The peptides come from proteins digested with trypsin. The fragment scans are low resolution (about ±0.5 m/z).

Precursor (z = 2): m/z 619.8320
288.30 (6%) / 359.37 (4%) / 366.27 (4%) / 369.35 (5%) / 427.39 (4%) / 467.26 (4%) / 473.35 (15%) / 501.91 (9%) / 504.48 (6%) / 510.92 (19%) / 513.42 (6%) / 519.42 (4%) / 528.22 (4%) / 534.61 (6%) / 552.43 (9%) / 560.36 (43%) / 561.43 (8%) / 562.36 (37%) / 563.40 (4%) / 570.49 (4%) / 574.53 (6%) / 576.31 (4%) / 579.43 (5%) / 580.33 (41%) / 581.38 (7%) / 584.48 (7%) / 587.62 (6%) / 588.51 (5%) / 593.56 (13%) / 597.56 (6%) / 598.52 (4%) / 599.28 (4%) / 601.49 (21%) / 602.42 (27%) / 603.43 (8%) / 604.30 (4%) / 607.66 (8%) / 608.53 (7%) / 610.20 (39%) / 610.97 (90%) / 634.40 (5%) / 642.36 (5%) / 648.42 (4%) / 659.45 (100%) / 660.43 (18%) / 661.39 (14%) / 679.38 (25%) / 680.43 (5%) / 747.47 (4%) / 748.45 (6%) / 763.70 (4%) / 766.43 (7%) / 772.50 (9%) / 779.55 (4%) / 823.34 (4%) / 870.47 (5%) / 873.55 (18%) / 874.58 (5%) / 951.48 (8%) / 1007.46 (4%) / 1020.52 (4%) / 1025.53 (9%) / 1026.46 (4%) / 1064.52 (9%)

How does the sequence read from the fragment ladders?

Precursor m/z 619.8320, charge 2+, neutral mass 1237.649 Da.

For the y series, read from the C-terminus and start from water plus a proton (19.018):
y2 288.30: +269.28 = a gap, perhaps L/I + R
y3 359.37: +71.07 = A
y4 473.35: +113.98 = N
y5 560.36: +87.01 = S
y6 659.45: +99.09 = V
y7 772.50: +113.05 = L/I
y8 873.55: +101.05 = T
y9 1020.52: +146.97 = possibly F, or M(+15.99)
Interval from the last y ion to the full peptide (MH+): 218.14 = a gap, perhaps A + F, or A + M(+15.99), or M + S

b series, N-terminal residue first, counted from a proton (1.007):
b ion 366.27: +365.26 = a gap (residues unknown)
b ion 467.26: +100.99 = T
b ion 580.33: +113.07 = L/I
b ion 679.38: +99.05 = V
b ion 766.43: +87.05 = S
b ion 951.48: +185.05 = a gap, perhaps A + N, or G + K/Q
b ion 1064.52: +113.04 = L/I
Last b -> MH+ - H2O (whole peptide): 156.13 = R

So far the sequence reads [218.14][146.97]TLVSNALR, with masses in place of the unread parts. Mass does not tell L from I, so L stands for either.

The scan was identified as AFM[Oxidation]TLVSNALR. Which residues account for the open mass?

Gap 218.14 -> AF (218.106)
Gap 146.97 -> M[Oxidation] (147.035)
Whole peptide: calculated 1237.649 Da, measured 1237.649.

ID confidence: 0.99
Identified fragments:
288.30	y2
359.37	y3
366.27	b3
467.26	b4
473.35	y4
501.91	y9-H2O++
510.92	y9++
560.36	y5
561.43	y5 iso1
562.36	b5-H2O
563.40	b5-H2O iso1
580.33	b5
581.38	b5 iso1
610.97	parent-H2O++
642.36	y6-NH3
659.45	y6
660.43	y6 iso1
679.38	b6
680.43	b6 iso1
748.45	b7-H2O
766.43	b7
772.50	y7
873.55	y8
874.58	y8 iso1
951.48	b9
1020.52	y9
1064.52	b10